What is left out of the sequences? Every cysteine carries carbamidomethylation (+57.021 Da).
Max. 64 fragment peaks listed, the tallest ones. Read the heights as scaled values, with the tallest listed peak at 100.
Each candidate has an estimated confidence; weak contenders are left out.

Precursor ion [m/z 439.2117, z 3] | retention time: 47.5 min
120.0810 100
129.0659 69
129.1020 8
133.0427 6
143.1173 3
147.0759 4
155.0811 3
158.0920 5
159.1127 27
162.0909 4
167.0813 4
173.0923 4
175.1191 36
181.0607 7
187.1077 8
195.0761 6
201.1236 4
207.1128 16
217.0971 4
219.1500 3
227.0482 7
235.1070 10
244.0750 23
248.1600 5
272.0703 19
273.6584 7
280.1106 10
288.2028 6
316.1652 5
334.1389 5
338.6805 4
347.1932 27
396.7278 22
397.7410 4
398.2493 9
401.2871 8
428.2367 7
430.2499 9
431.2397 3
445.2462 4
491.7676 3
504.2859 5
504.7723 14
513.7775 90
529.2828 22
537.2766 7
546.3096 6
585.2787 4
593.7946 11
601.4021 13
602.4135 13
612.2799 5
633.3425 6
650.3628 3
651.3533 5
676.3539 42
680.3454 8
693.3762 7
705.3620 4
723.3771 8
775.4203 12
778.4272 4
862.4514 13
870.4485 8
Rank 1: ECFSVFTNRR
Conf.: 0.99
Modified residues: only the fixed ones
Chemical formula: C56H86N18O17S
Monoisotopic mass: 1314.6139 Da
Intensity explained: 63%
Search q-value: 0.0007
Observed mass: 1314.613 Da
Stretches of unproven order: F3-S4, T7-R9
Annotated peaks: 120.0810 [imm. F], 513.7775 [y8^2], 676.3539 [y5-NH3], 175.1191 [y1], 347.1932 [y5^2], 159.1127 [int(SV-CO)], 529.2828 [y4-NH3], 396.7278 [y6^2], 272.0703 [b2-H2O], 207.1128 [int(FS-CO)], 504.7723 [y8-H2O^2], 862.4514 [y7-NH3], 775.4203 [y6-NH3], 593.7946 [y9^2], 235.1070 [int(FS)], 187.1077 [int(SV)], 693.3762 [y5], 428.2367 [y3-NH3], 273.6584 [y4^2], 133.0427 [imm. C(cam)], 546.3096 [y4], 158.0920 [y1-NH3], 585.2787 [y9-NH3^2], 338.6805 [y5-NH3^2], 217.0971 [int(FS-H2O)], 431.2397 [y7-H2O^2]

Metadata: The sample is from Mus musculus. Conditions of this sample: strain: CD-1 IGS. Proteins were proteolysed with trypsin. MS/MS acquired on Orbitrap Fusion.